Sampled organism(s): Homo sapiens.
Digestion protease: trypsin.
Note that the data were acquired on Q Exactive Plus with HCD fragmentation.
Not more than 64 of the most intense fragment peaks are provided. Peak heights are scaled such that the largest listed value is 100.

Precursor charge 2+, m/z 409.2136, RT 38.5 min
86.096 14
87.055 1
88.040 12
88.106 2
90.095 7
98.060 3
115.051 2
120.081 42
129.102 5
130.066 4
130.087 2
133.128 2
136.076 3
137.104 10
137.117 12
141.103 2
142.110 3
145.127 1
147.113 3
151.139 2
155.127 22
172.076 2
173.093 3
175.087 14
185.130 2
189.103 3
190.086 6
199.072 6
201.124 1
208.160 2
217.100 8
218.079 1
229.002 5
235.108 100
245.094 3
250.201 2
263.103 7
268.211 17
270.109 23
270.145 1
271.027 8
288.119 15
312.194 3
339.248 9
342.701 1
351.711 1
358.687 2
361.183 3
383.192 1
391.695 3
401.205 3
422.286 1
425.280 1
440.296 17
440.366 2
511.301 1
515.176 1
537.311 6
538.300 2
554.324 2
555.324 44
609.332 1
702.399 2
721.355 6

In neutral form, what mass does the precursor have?
A neutral mass of 816.413 Da follows from (m/z − 1.00728) × 2.

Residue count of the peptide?
7 residues.

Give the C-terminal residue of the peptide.
The residue is lysine (K).

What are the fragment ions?
155.127 (y1 +K(+8.01)), 268.211 (y2 +L), 339.248 (y3 +A), 440.296 (y4 +T), 555.324 (y5 +D), 263.103 (b2 +DF), 137.117 (y1-H2O), 250.201 (y2-H2O), 422.286 (y4-H2O), 537.311 (y5-H2O), 538.300 (y5-NH3), 245.094 (b2-H2O), 88.040 (a1), 235.108 (a2), 173.093 (internal TA), 185.130 (internal AL), 270.109 (internal DTA-H2O), 288.119 (internal DTA), 401.205 (internal DTAL), 86.096 (imm L/I), 120.081 (imm F)

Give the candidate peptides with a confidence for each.
DFDTALK(+8.01) - 99%